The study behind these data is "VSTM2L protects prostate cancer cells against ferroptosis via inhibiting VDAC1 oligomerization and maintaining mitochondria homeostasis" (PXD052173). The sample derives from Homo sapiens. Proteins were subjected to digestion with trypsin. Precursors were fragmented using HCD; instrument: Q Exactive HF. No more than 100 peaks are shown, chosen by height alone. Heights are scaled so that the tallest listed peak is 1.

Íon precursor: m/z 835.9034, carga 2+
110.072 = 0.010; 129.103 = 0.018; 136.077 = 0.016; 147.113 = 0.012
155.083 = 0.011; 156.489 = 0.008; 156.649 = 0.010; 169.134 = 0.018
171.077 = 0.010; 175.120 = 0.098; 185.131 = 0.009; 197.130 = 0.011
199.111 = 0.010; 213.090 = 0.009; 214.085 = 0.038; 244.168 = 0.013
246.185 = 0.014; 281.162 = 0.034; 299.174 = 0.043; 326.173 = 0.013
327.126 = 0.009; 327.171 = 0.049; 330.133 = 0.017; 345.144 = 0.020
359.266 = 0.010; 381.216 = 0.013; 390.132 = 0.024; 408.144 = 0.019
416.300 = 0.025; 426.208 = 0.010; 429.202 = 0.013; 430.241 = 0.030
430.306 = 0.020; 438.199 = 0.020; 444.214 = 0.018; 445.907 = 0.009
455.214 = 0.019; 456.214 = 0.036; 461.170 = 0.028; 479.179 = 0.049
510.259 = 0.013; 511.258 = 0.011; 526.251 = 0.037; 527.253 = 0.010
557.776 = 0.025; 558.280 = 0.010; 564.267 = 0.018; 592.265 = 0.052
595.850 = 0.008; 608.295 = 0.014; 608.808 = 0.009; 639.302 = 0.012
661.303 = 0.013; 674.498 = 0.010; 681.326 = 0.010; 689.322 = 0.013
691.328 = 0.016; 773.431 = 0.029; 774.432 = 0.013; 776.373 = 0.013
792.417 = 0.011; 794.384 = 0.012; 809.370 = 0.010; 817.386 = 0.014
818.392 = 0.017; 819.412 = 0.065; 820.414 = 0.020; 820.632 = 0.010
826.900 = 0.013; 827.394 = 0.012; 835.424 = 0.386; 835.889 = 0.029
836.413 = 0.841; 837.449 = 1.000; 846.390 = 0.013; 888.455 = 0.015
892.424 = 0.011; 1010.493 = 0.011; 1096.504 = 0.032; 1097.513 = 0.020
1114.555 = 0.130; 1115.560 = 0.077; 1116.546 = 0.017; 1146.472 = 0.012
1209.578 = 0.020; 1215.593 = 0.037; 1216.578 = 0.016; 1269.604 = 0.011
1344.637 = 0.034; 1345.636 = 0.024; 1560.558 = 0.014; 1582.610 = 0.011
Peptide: [Formyl]-QGIETPEDQNDLRK
Conf.: fairly confident, 90%
Modified residues: formylation on the N-terminus
Theoretical neutral mass: 1669.7907 Da
Mass error: +0.9 ppm
Protein: Splicing factor 1 (SF1, Q15637)
Observed mass: 1669.792 Da
Order not shown by the fragments: Q1-G2, P6-E7, Q9-D11, L12-R13
Matched peaks: 129.103 [y1-18]; 147.113 [y1]; 214.085 [b2]; 299.174 [a3]; 327.171 [b3]; 416.300 [y3]; 438.199 [b4-18]; 456.214 [b4]; 557.776 [y9^2]; 558.280 [y9^2 M+1]; 608.295 [y10^2]; 773.431 [y6]; 774.432 [y6 M+1]; 826.900 [precursor-18^2]; 827.394 [precursor-18^2 M+1]; 888.455 [y7]; 1114.555 [y9]; 1115.560 [y9 M+1]; 1215.593 [y10]; 1344.637 [y11]; 1345.636 [y11 M+1]